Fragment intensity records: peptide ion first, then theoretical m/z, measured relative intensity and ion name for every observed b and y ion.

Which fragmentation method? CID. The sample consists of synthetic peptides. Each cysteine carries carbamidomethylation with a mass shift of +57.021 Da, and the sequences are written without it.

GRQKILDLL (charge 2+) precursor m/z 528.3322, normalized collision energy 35
214.130 <3%> b2;
245.186 <12%> y2;
292.187 <4%> b5++;
342.188 <12%> b3;
348.729 <23%> b6++;
357.742 <2%> y6++;
360.213 <2%> y3;
406.243 <48%> b7++;
462.785 <100%> b8++;
470.283 <13%> b4;
473.297 <4%> y4;
583.367 <22%> b5;
586.381 <2%> y5;
696.452 <32%> b6;
714.476 <2%> y6;
811.478 <29%> b7;
842.535 <1%> y7;
924.562 <3%> b8

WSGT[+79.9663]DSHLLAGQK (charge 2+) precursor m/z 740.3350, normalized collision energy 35
274.119 <11%> b2;
275.171 <9%> y2;
315.203 <8%> y6++;
331.140 <5%> b3;
332.193 <57%> y3;
383.732 <3%> y7++;
403.230 <100%> y4;
426.140 <3%> b7++;
427.248 <11%> y8++;
482.682 <7%> b8++;
484.762 <12%> y9++;
512.154 <20%> b4;
516.314 <97%> y5;
539.224 <7%> b9++;
574.742 <7%> b10++;
575.269 <18%> y10++;
603.779 <51%> y11++;
627.181 <74%> b5;
629.398 <72%> y6;
647.295 <83%> y12++;
667.282 <30%> b12++;
714.213 <41%> b6;
766.457 <41%> y7;
851.272 <20%> b7;
853.489 <94%> y8;
964.356 <42%> b8;
968.516 <74%> y9;
1077.440 <59%> b9;
1148.477 <33%> b10;
1149.530 <36%> y10;
1205.499 <9%> b11;
1206.551 <17%> y11;
1293.583 <6%> y12;
1333.557 <15%> b12

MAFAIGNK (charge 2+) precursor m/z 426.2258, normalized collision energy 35
147.113 <3%> y1;
203.085 <34%> b2;
216.134 <1%> y4++;
261.156 <3%> y2;
318.177 <24%> y3;
325.187 <12%> y6++;
350.153 <22%> b3;
360.706 <1%> y7++;
421.190 <2%> b4;
431.261 <8%> y4;
502.298 <29%> y5;
534.274 <14%> b5;
591.296 <2%> b6;
649.367 <100%> y6;
705.339 <2%> b7;
720.404 <29%> y7

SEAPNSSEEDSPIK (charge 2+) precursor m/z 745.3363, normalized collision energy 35
217.082 <2%> b2;
288.119 <5%> b3;
357.250 <4%> y3;
444.282 <9%> y4;
499.215 <2%> b5;
553.254 <2%> y10++;
559.309 <4%> y5;
586.247 <3%> b6;
601.780 <100%> y11++;
637.299 <59%> y12++;
673.279 <4%> b7;
688.351 <11%> y6;
701.820 <4%> y13++;
802.321 <3%> b8;
817.394 <6%> y7;
904.426 <8%> y8;
931.364 <3%> b9;
991.458 <6%> y9;
1046.391 <7%> b10;
1105.501 <3%> y10;
1133.423 <3%> b11;
1202.554 <25%> y11;
1273.591 <6%> y12;
1343.560 <3%> b13

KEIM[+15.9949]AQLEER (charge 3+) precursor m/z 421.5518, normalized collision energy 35
175.119 <4%> y1;
217.106 <2%> y3++;
258.145 <1%> b2;
259.636 <19%> b4++;
273.648 <18%> y4++;
295.154 <10%> b5++;
304.162 <35%> y2;
337.677 <8%> y5++;
359.184 <59%> b6++;
371.229 <15%> b3;
373.196 <9%> y6++;
415.726 <5%> b7++;
433.204 <72%> y3;
446.713 <8%> y7++;
480.247 <8%> b8++;
503.255 <7%> y8++;
518.264 <30%> b4;
544.768 <3%> b9++;
546.288 <100%> y4;
567.777 <14%> y9++;
589.301 <16%> b5;
674.347 <6%> y5;
717.360 <24%> b6;
745.384 <3%> y6;
830.444 <2%> b7

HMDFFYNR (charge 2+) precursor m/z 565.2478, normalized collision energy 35
269.107 <33%> b2;
384.134 <11%> b3;
452.225 <7%> y3;
531.202 <5%> b4;
599.294 <9%> y4;
678.270 <5%> b5;
746.362 <32%> y5;
841.334 <3%> b6;
861.389 <100%> y6;
955.377 <3%> b7;
992.429 <43%> y7

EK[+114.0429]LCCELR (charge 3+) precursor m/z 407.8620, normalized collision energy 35
175.119 <10%> y1;
243.140 <4%> b3++;
288.203 <38%> y2;
289.142 <31%> y4++;
323.155 <28%> b4++;
369.157 <58%> y5++;
372.188 <7%> b2;
417.246 <57%> y3;
425.699 <16%> y6++;
467.691 <50%> b6++;
485.272 <11%> b3;
524.234 <3%> b7++;
546.768 <3%> y7++;
577.276 <100%> y4;
645.302 <1%> b4;
737.307 <3%> y5

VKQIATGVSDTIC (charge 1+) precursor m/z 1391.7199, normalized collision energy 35
540.350 <3%> b5;
595.239 <1%> y5;
641.398 <5%> b6;
698.420 <3%> b7;
751.329 <1%> y7;
797.488 <27%> b8;
852.377 <16%> y8;
884.520 <7%> b9;
923.414 <8%> y9;
999.547 <40%> b10;
1036.498 <3%> y10;
1100.595 <22%> b11;
1164.557 <4%> y11;
1213.679 <100%> b12;
1292.651 <2%> y12